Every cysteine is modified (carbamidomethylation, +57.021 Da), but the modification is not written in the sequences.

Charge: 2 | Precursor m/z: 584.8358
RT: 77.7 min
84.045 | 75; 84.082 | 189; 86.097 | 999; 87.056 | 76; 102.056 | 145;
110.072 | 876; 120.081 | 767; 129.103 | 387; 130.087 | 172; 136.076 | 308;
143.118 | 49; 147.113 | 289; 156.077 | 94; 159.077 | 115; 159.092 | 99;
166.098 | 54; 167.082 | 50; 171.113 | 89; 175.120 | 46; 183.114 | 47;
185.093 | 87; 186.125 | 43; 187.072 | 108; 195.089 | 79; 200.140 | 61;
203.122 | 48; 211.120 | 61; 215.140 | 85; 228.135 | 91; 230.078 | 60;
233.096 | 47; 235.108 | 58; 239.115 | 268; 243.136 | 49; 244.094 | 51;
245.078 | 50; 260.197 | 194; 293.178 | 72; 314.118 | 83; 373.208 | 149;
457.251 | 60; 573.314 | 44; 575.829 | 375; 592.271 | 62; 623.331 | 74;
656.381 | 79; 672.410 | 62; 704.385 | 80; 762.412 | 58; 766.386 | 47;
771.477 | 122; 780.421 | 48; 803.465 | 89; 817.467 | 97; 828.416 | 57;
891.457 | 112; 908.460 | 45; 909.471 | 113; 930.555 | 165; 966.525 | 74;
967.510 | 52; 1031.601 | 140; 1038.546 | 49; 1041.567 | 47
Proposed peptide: HTLLSLDEIK
Chance of being right: 50%
Not ruled out: HTILSLDEIK [50%]
I/L variants: identical fragment masses.
What each peak is (first sequence):
84.045 | 75 immonium E-18; 84.082 | 189 immonium K-17; 86.097 | 999 immonium L/I; 87.056 | 76 unknown; 102.056 | 145 immonium E;
110.072 | 876 immonium H; 120.081 | 767 unknown; 129.103 | 387 y1-18; 130.087 | 172 y1-17; 136.076 | 308 unknown;
143.118 | 49 unknown; 147.113 | 289 y1; 156.077 | 94 unknown; 159.077 | 115 unknown; 159.092 | 99 unknown;
166.098 | 54 unknown; 167.082 | 50 unknown; 171.113 | 89 unknown; 175.120 | 46 unknown; 183.114 | 47 unknown;
185.093 | 87 unknown; 186.125 | 43 unknown; 187.072 | 108 unknown; 195.089 | 79 unknown; 200.140 | 61 unknown;
203.122 | 48 unknown; 211.120 | 61 a2; 215.140 | 85 int TL; 228.135 | 91 unknown; 230.078 | 60 unknown;
233.096 | 47 unknown; 235.108 | 58 unknown; 239.115 | 268 b2; 243.136 | 49 int EI; 244.094 | 51 unknown;
245.078 | 50 int DE; 260.197 | 194 y2; 293.178 | 72 unknown; 314.118 | 83 unknown; 373.208 | 149 unknown;
457.251 | 60 unknown; 573.314 | 44 unknown; 575.829 | 375 p-18(2+); 592.271 | 62 unknown; 623.331 | 74 unknown;
656.381 | 79 unknown; 672.410 | 62 unknown; 704.385 | 80 y6; 762.412 | 58 b7-18; 766.386 | 47 unknown;
771.477 | 122 unknown; 780.421 | 48 b7; 803.465 | 89 unknown; 817.467 | 97 y7; 828.416 | 57 unknown;
891.457 | 112 b8-18; 908.460 | 45 unknown; 909.471 | 113 b8; 930.555 | 165 y8; 966.525 | 74 unknown;
967.510 | 52 unknown; 1031.601 | 140 y9; 1038.546 | 49 unknown; 1041.567 | 47 unknown

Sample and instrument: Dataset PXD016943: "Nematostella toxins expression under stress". The sample was prepared from Nematostella vectensis. The protease here was trypsin. The mass spectrometer used was Q Exactive, with HCD as the fragmentation method.